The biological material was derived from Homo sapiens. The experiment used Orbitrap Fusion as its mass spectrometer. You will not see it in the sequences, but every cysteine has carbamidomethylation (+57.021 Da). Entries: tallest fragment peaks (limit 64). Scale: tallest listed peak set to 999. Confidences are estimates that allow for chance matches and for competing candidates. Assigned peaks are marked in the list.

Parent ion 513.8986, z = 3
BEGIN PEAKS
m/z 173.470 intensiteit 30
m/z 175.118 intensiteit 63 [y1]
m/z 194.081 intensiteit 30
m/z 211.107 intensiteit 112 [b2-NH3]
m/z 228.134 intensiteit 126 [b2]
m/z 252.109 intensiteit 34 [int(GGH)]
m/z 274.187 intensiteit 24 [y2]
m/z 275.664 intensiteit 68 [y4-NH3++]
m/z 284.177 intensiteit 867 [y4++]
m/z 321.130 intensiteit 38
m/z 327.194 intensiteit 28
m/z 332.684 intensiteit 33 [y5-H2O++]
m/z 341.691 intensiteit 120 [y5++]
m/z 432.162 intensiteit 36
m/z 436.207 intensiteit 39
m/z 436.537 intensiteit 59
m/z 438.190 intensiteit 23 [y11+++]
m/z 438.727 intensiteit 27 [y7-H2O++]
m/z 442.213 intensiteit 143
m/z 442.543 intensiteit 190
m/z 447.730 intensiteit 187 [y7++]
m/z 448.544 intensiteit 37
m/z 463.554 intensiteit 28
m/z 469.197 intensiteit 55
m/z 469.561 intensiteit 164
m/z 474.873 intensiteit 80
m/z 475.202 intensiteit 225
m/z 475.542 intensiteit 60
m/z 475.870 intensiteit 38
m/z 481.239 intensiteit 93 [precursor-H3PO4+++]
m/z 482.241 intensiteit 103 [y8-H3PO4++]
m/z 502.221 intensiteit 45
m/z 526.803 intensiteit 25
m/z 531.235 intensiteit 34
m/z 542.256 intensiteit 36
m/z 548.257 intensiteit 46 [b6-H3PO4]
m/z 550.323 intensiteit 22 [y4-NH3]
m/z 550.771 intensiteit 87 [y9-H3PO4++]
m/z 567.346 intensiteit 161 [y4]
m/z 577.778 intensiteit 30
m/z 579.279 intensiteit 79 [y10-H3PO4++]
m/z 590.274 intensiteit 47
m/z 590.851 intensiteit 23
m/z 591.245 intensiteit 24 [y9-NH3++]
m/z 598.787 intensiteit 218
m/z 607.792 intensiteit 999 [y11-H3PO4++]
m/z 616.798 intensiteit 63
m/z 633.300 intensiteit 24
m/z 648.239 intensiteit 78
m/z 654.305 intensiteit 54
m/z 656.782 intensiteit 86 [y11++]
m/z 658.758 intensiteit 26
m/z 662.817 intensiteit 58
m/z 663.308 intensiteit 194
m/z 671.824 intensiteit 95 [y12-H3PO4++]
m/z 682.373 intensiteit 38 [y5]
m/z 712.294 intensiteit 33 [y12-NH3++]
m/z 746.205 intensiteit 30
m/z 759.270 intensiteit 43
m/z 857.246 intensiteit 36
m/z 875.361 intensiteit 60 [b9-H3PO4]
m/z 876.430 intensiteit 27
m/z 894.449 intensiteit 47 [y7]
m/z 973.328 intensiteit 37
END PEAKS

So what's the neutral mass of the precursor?
1538.674 Da; that is (m/z − 1.00728) times 3.

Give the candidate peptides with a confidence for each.
#1 VQGGHS[+79.9663]PDDHRVR, 0.99